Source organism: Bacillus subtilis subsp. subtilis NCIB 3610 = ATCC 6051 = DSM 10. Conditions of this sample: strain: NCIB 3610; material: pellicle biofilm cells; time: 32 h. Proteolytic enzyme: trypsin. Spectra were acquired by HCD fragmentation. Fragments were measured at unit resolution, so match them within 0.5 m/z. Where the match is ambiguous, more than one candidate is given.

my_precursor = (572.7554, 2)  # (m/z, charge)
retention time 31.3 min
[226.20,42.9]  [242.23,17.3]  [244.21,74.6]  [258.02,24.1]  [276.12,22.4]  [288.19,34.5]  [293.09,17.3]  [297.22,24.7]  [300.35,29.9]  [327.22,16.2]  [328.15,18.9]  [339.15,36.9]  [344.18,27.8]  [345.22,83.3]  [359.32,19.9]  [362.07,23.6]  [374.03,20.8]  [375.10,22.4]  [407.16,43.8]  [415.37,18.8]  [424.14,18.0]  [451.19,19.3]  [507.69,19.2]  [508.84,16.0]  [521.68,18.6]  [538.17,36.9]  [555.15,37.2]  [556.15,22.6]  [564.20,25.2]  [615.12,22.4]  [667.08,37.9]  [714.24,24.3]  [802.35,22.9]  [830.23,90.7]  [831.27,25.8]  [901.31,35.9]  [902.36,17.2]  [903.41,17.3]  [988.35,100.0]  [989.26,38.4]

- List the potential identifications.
  GVSAYEMMEK (confidence 0.99)

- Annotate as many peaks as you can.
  {"y2": 276.12, "y3": 407.16, "y4": 538.17, "y5": 667.08, "y6": 830.23, "y7": 901.31, "y7^2": 451.19, "y8": 988.35, "b3": 244.21, "y2-H2O": 258.02, "b4-H2O": 297.22, "y6 13C": 831.27, "y7 13C": 902.36, "y8 13C": 989.26}

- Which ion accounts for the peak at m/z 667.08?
  Ion y5 is the peak at m/z 667.08: the last 5 residues (EMMEK), charge 1+.

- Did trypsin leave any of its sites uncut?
  No, none.